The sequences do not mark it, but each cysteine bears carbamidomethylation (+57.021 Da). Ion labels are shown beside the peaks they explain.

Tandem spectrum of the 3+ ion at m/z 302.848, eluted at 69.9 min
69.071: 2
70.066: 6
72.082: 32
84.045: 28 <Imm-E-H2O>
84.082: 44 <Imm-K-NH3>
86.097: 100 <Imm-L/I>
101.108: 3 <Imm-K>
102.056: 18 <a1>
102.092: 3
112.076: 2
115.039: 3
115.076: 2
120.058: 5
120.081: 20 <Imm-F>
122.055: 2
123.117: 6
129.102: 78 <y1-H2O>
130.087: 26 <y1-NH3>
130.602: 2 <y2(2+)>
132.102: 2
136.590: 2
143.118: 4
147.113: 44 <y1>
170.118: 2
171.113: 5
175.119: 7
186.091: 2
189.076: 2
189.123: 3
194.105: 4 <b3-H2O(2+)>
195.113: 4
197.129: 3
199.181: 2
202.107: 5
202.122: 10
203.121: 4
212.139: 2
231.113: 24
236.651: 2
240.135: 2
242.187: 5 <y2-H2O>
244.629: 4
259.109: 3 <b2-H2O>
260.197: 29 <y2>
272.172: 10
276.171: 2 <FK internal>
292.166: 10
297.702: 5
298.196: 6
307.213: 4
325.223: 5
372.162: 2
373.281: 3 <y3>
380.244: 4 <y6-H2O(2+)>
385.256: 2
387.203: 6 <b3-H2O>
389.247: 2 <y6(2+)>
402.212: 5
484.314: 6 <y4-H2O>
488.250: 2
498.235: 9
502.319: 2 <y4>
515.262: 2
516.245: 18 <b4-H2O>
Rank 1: EFKELLK (almost certain)
Modified residues: none
Formula: C43H71N9O12
Calculated monoisotopic mass: 905.5222 Da
Explained intensity: 68%
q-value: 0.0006
Protein's organism: Saccharomyces cerevisiae
Observed mass: 905.522 Da
Order taken from the database: F2-K3

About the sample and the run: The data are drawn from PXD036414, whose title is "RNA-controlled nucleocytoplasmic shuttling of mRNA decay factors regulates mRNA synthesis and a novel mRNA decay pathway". This one is from Saccharomyces cerevisiae. The digest was prepared with trypsin. Fragmentation by HCD; spectra measured on Q Exactive.